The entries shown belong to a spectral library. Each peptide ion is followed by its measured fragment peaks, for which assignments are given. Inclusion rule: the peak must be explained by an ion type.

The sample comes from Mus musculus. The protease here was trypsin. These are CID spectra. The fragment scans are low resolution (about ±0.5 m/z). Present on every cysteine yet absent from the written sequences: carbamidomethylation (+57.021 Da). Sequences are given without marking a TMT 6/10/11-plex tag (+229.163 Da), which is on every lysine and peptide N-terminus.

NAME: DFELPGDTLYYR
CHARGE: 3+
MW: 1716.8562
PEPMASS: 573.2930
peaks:
<338.11, 6> [y2]
<483.63, 12> [y8-H2O++]
<492.66, 100> [y8++]
<501.18, 26> [y3]
<552.61, 15> [b8++]
<567.35, 82> [prec-H2O+++]
<593.14, 5> [a3]
<609.39, 28> [b9++]
<613.98, 8> [y10++ or y4]
<621.12, 12> [b3]
<622.06, 6> [b3 iso1]
<691.04, 14> [b10++]
<715.12, 5> [y5]
<734.16, 72> [b4]
<735.33, 31> [b4 iso1]
<984.23, 10> [y8]
<985.24, 6> [y8 iso1]
$$$$
Assignment confidence: confident, 99%

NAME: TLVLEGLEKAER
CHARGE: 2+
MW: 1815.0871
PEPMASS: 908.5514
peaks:
<331.17, 15> [b1]
<785.24, 100> [b5]
<842.28, 35> [b6]
<843.34, 67> [y5-H2O]
<844.36, 22> [y5-H2O iso1]
<861.32, 65> [y5]
<955.37, 52> [b7]
<974.32, 25> [y6]
<1031.39, 85> [y7]
<1084.36, 59> [b8]
<1441.59, 54> [b9]
$$$$
Assignment confidence: fairly confident, 95%

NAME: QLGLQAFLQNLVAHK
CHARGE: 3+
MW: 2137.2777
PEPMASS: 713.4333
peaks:
<257.29, 7> [y2++]
<342.26, 5> [y4++]
<376.28, 21> [y1]
<377.26, 4> [y1 iso1]
<420.93, 17> [b6++]
<494.49, 19> [b7++]
<513.24, 42> [y2]
<514.32, 10> [y2 iso1]
<528.25, 4> [b3]
<550.95, 11> [b8++]
<576.20, 6> [y8++]
<584.24, 50> [y3]
<585.33, 16> [y3 iso1]
<614.73, 5> [b9++]
<672.15, 41> [b10++]
<683.30, 29> [y4]
<684.33, 13> [y4 iso1]
<707.71, 53> [prec-H2O+++]
<728.64, 100> [b11++]
<769.24, 11> [b5 or b12-H2O++]
<796.27, 5> [y5]
<840.34, 16> [b6]
<841.40, 9> [b6 iso1]
<891.44, 8> [y14++]
<910.48, 8> [y6]
<911.57, 5> [y6 iso1]
<987.43, 16> [b7]
<988.35, 10> [b7 iso1]
<1038.47, 3> [y7]
<1100.53, 11> [b8]
<1101.53, 8> [b8 iso1]
<1228.45, 4> [b9]
$$$$
Assignment confidence: confident, 99%

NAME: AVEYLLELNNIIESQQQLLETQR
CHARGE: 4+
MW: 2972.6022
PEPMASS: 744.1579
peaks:
<403.97, 28> [y3]
<533.11, 62> [y4]
<646.02, 51> [y5]
<680.40, 35> [y11++]
<692.28, 28> [b4]
<736.79, 32> [y12++]
<751.48, 100> [b11++]
<805.20, 35> [b5]
<807.65, 29> [b12++]
<872.38, 36> [b13++]
<907.35, 60> [y15++]
<918.18, 24> [b6]
<1028.67, 26> [y17++]
<1029.39, 27> [b7-H2O]
$$$$
Assignment confidence: confident, 99%

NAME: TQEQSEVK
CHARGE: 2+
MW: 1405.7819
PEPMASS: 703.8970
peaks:
<303.28, 2> [a1]
<331.18, 9> [b1]
<376.30, 31> [y1]
<431.26, 4> [a2]
<459.14, 13> [b2]
<475.31, 43> [y2]
<476.14, 2> [y2 iso1]
<560.35, 3> [a3]
<586.23, 2> [y3-H2O]
<588.29, 37> [b3]
<589.30, 4> [b3 iso1]
<604.29, 8> [y3]
<691.30, 25> [y4]
<694.95, 100> [prec-H2O++]
<716.33, 16> [b4]
<801.35, 5> [y5-H2O]
<802.32, 5> [y5-NH3]
<803.29, 7> [b5]
<819.30, 20> [y5]
<820.28, 3> [y5 iso1]
<914.36, 4> [b6-H2O]
<930.34, 2> [y6-H2O]
<932.24, 45> [b6]
<933.43, 4> [b6 iso1]
<948.37, 19> [y6]
<1003.41, 2> [a7]
<1031.44, 32> [b7]
<1032.60, 2> [b7 iso1]
<1076.50, 18> [y7]
<1077.48, 3> [y7 iso1]
$$$$
Assignment confidence: confident, 99%